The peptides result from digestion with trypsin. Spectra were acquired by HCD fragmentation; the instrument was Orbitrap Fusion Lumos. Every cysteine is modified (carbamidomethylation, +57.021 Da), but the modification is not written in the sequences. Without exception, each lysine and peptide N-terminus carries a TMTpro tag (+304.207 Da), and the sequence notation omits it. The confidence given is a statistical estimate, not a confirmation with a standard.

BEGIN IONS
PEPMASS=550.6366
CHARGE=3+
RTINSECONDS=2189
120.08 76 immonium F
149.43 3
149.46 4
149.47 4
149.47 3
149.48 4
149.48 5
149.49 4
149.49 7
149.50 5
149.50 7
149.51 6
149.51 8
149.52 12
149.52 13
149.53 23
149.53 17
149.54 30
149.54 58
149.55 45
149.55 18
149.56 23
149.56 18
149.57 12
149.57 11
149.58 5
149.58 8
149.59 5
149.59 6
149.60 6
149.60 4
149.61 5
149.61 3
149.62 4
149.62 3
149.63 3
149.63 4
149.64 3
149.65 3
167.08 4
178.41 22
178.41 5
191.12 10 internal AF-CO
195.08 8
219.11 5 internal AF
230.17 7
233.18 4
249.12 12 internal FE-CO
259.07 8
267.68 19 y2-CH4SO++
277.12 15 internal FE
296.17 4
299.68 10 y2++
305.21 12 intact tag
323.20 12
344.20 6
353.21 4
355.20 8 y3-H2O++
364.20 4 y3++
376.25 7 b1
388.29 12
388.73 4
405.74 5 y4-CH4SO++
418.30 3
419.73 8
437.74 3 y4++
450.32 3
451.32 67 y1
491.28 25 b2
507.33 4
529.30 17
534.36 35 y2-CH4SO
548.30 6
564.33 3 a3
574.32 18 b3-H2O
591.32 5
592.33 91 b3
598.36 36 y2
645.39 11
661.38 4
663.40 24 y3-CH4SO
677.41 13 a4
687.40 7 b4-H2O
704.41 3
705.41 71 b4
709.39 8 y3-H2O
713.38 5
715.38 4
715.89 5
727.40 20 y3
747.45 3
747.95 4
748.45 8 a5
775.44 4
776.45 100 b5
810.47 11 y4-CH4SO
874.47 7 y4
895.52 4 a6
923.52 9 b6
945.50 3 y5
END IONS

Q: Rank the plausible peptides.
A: ADTLAFEM[Oxidation]K, probability 90%